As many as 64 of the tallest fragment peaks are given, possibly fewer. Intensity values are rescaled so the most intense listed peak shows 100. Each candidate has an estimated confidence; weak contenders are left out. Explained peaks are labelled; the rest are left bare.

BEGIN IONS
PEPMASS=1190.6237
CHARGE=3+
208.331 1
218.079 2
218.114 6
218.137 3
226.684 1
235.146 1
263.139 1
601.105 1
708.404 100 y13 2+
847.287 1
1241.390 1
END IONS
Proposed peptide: NALENYPNFRSVVDPPEIVLAKINSVNQSDVK
Match probability: 60%
Could also be: anything else (40%)
Observed mass: 3568.849 Da

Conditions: Sampled organism(s): Homo sapiens. Conditions of this sample: material: cells; extract: streptavidin pull-down of biotinylated proteins. The proteins had been digested by trypsin. Instrument of acquisition: Q Exactive HF. Note that fragments of known charge are reported as if singly charged.